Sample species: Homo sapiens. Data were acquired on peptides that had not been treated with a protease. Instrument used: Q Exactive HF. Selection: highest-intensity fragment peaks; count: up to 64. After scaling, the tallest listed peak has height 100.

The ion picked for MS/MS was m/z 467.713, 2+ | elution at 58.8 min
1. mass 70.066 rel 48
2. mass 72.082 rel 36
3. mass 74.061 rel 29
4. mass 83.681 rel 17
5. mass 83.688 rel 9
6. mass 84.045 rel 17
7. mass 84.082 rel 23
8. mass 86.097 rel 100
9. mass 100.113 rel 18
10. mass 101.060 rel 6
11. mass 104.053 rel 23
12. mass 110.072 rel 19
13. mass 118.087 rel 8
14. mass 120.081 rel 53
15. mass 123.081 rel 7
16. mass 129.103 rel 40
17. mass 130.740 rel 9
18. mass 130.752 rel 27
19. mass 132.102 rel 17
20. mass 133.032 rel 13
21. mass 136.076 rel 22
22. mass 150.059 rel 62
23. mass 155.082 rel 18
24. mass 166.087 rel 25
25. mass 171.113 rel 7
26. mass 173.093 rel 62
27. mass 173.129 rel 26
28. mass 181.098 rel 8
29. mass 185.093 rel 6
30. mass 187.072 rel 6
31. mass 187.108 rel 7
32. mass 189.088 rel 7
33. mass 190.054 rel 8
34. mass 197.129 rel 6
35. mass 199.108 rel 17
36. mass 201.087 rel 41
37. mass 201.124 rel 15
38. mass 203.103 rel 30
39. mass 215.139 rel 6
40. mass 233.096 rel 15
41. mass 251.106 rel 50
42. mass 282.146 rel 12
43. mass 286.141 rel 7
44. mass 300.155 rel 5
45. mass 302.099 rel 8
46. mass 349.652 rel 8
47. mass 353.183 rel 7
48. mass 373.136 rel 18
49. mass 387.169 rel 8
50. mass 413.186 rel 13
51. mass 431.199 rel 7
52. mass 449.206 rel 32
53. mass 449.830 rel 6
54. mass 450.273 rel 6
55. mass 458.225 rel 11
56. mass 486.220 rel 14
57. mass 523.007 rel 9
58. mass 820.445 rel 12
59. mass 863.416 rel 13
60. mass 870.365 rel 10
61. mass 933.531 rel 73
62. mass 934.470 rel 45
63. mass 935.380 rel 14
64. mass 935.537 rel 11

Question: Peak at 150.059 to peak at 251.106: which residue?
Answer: The gap is 101.047, which matches threonine (T), residue mass 101.048.

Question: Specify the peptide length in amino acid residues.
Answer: It has 9 residues.

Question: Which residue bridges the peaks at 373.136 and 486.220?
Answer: gap=113.084; residue=leucine or isoleucine (L/I); residue mass=113.084

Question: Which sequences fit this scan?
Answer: AEGDLPTTM (very high)

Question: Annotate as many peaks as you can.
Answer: y1 = 150.059, y2 = 251.106, y4 = 449.206, b2 = 201.087, b4 = 373.136, b5 = 486.220, y2-H2O = 233.096, y4-H2O = 431.199, a2 = 173.093, a5 = 458.225, internal-PTT-H2O = 282.146, internal-GDL = 286.141, internal-PTT = 300.155, internal-EGD = 302.099, P immonium = 70.066, T immonium = 74.061, E-H2O immonium = 84.045, L/I immonium = 86.097, M immonium = 104.053

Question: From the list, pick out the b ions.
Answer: b2, b4 and b5.